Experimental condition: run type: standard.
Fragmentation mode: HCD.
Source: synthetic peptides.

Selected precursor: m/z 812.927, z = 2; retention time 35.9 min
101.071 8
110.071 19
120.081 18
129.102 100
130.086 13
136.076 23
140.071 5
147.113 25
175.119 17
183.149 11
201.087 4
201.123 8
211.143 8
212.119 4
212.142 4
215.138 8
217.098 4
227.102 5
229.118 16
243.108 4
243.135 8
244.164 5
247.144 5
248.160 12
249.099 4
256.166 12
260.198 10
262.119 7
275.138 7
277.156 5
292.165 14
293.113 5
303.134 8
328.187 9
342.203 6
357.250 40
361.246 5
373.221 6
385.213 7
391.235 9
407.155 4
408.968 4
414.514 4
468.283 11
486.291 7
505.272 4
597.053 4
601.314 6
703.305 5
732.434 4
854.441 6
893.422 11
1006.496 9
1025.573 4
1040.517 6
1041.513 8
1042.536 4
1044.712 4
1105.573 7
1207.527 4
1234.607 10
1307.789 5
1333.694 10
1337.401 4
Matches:
#1 YKVEVLYEDEPLK, 99%
Modifications: none
Elemental formula: C76H117N15O24
Explained intensity: 53%
Precursor neutral mass: 1623.839 Da
Marked peaks: 129.10 -> y1-H2O+, 357.25 -> y3+, 147.11 -> y1+, 136.08 -> Imm-Y, 292.17 -> b2+, 130.09 -> y1-NH3+, 893.42 -> y7+, 468.28 -> y4-H2O+, 1333.69 -> y11+, 260.20 -> y2+, 1234.61 -> y10+, 328.19 -> VEV internal, 391.24 -> b3+, 1006.50 -> y8+, 1105.57 -> y9+, 486.29 -> y4+, 275.14 -> b2-NH3+, 373.22 -> b3-H2O+, 601.31 -> y5+, 342.20 -> EVL internal, 732.43 -> b6+